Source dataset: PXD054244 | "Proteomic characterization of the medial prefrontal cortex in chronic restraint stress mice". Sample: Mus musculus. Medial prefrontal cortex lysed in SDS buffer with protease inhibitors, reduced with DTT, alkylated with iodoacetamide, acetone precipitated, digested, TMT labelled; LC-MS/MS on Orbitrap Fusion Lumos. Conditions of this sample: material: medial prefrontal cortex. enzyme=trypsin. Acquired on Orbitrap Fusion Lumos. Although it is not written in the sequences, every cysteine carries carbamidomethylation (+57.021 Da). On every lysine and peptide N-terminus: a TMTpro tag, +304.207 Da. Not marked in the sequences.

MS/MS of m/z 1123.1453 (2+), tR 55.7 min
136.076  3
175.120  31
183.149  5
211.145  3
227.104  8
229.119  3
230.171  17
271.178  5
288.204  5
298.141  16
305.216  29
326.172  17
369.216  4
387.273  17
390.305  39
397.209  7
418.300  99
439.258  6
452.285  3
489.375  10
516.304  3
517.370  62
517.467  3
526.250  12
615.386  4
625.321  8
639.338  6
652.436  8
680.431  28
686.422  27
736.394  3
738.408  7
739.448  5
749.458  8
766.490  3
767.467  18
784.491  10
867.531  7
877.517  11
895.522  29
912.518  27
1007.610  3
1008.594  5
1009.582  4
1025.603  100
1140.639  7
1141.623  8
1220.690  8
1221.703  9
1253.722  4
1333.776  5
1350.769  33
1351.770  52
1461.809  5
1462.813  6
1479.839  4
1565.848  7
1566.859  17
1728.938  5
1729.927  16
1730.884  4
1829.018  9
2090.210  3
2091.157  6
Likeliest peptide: LVYSQPLDLPEAVEVIR [99%]
Mods: only the fixed ones | Elemental formula: C97[13C]7H170N22[15N]2O30 | Mass error: +3.1 ppm | Matched intensity: 85% | Backbone bonds with an ion: 14 of 16 | Source protein: DmX-like protein 2 (Dmxl2, Q8BPN8) | Observed mass: 2244.276 Da | Residues whose order the peaks leave open: P10-E11, V13-E14
Assignments: imm(Y) 136.076, y1 175.120, int PL-CO 183.149, int PL 211.145, int PE 227.104, int LD 229.119, y2-NH3 271.178, y2 288.204, int PEA 298.141, tag ion 305.216, int PLD 326.172, y3 387.273, a1 390.305, int PEAV 397.209, b1 418.300, int PLDL 439.258, a2 489.375, b2 517.370, int PEAVE 526.250, y5 615.386, int PEAVEV 625.321, a3 652.436, b3 680.431, y6 686.422, b4-H2O 749.458, b4 767.467, a5 867.531, b5-H2O 877.517, b5 895.522, y8 912.518, y9 1025.603, y10 1140.639, b8 1220.690, b8+i 1221.703, y11 1253.722, b9 1333.776, y12 1350.769, y12+i 1351.770, y13-NH3 1461.809, y13-NH3+i 1462.813, y14 1565.848, y15 1728.938